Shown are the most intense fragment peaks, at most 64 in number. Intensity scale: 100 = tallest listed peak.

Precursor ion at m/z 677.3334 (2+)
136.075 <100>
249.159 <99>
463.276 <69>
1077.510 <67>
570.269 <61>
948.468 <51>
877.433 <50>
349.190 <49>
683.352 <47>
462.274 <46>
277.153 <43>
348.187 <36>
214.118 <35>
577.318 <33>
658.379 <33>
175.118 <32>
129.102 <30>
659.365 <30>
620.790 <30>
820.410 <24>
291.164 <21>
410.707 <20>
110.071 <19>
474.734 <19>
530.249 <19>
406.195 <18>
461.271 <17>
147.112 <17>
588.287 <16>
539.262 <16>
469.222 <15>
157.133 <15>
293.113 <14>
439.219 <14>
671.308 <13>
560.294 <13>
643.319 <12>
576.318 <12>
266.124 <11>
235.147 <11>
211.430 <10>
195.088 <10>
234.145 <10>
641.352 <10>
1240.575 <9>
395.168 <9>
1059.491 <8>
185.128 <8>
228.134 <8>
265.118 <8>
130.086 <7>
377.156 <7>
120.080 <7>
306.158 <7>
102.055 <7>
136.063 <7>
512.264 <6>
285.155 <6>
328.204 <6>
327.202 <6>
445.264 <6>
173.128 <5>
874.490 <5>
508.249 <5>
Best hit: LYEAGHITYMR
Match confidence: 99%
Other contenders: none
Modifications: none | Molecular formula: C61H92N16O17S | Bond coverage: 10 of 10 | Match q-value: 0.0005 | Neutral mass: 1352.652 Da | Residues whose order the peaks leave open: none
Peak identities: imm. E at 102.055; imm. H at 110.071; imm. Y at 136.075; y1 at 175.118; internal-GH at 195.088; a2 at 249.159; internal-TY at 265.118; internal-AGH at 266.124; b2 at 277.153; internal-YE at 293.113; y2 at 306.158; internal-EAGH at 395.168; b3 at 406.195; y6++ at 410.707; y7++ at 439.219; y3 at 469.222; y8++ at 474.734; y9-H2O++ at 530.249; y9++ at 539.262; y4 at 570.269; y10++ at 620.790; a6 at 643.319; b6 at 671.308; y5 at 683.352; y6 at 820.410; y7 at 877.433; y8 at 948.468; y9-H2O at 1059.491; y9 at 1077.510; y10 at 1240.575

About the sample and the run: For digestion, trypsin was used. Mass spectrometer: Q Exactive HF-X.